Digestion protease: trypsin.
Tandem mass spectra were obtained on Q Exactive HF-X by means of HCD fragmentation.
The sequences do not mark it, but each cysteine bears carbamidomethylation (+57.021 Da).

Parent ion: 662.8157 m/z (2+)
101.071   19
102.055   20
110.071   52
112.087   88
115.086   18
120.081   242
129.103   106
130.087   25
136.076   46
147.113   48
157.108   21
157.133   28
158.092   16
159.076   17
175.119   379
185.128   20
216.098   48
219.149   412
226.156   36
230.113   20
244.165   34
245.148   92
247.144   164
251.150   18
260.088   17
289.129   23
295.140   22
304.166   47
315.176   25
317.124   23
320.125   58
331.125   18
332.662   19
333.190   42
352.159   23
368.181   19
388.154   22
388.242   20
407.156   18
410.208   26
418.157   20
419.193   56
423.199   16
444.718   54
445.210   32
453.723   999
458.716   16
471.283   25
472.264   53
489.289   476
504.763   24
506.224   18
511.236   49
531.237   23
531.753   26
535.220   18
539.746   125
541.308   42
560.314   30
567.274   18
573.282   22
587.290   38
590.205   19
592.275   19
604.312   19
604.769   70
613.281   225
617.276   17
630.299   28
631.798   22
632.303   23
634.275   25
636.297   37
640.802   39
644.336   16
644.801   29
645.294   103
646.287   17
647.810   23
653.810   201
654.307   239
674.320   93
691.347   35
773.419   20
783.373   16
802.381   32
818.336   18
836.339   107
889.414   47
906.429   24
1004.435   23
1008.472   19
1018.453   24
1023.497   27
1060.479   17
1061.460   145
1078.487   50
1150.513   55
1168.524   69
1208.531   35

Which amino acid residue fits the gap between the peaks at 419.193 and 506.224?
The difference is 87.031, which corresponds to serine (S), residue mass 87.032.

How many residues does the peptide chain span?
Residues: 12.

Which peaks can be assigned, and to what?
ion	m/z
y1	175.119
y3	388.242
y4	489.289
y5	604.312
y6	691.347
y7++	410.208
y8	906.429
y8++	453.723
y9++	511.236
y10	1078.487
y10++	539.746
y11++	613.281
b2	247.144
b3	304.166
b4	419.193
b5	506.224
b8	836.339
b11	1150.513
y1-H2O	157.108
y1-NH3	158.092
y4-H2O	471.283
y4-NH3	472.264
y5-NH3	587.290
y6-NH3	674.320
y7-NH3	802.381
y8-NH3	889.414
y8-H2O++	444.718
y8-NH3++	445.210
y9-NH3	1004.435
y10-H2O	1060.479
y10-NH3	1061.460
y10-NH3++	531.237
y11-NH3	1208.531
y11-NH3++	604.769
b8-H2O	818.336
a2	219.149
precursor-H2O++	653.810
precursor-NH3++	654.307
TG internal	159.076
SQ internal	216.098
GDS internal	260.088
TGR internal	315.176
FGD internal	320.125
DSQ internal	331.125
FGDS internal	407.156
DSQS internal	418.157
immonium Q	101.071
immonium R-NH3	112.087
immonium F	120.081

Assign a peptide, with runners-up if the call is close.
VFGDSQSDTGRR (0.99)

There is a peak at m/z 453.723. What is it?
m/z 453.723 = y8++; the last 8 residues (SQSDTGRR), charge 2+.

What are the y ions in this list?
y1, y3, y4, y5, y6, y7, y8, y9, y10 and y11.